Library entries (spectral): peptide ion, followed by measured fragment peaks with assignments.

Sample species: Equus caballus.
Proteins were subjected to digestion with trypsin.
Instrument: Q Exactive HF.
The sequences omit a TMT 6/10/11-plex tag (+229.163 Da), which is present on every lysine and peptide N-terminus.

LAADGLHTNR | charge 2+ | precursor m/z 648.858
110.072	100	immonium H
167.093	5	?
175.119	20	y1
176.159	6	?
186.153	4	?
188.159	7	?
195.087	5	?
210.098	4	?
230.170	88	tag ion
238.093	10	?
239.113	8	int(HT)
248.180	69	?
267.108	6	?
312.177	7	?
315.259	14	a1
343.254	18	b1
376.275	7	?
390.209	4	y3
414.291	9	b2
454.263	5	b7++
485.328	5	b3
510.242	6	y4-NH3
556.826	7	?
600.355	24	b4
616.369	5	?
639.858	6	precursor-H2O++
640.351	9	y5
657.376	14	b5
680.346	5	y6-NH3
697.373	50	y6
742.465	10	a6
770.460	23	b6
812.398	4	y7
883.436	5	y8
954.472	14	y9
1067.557	7	?
1121.569	4	?
1122.567	5	?
1138.595	11	?
1139.592	26	?
Assignment confidence: 99%

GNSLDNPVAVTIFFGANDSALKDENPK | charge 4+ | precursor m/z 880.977
110.072	8	?
120.081	21	immonium F
169.097	11	?
169.133	18	int(PV-CO)
197.129	8	int(PV)
230.170	69	tag ion
248.181	13	?
254.150	9	?
268.165	10	int(PVA)
300.119	8	?
376.276	41	y1
415.714	19	?
455.727	10	?
464.240	38	?
473.328	40	y2
488.266	9	b3
491.264	11	?
499.777	13	?
513.774	28	?
549.293	19	?
587.372	8	y3
601.351	11	b4
677.429	11	?
716.377	28	b5
730.429	21	y9++
799.523	8	?
799.929	8	?
830.420	100	b6
848.969	9	?
857.441	8	?
872.433	22	?
892.961	8	?
908.993	28	y13++
928.481	12	?
928.977	19	?
982.528	19	y14++
1026.542	14	b8
1056.062	20	y15++
1078.532	18	?
1097.578	14	b9
Assignment confidence: 99%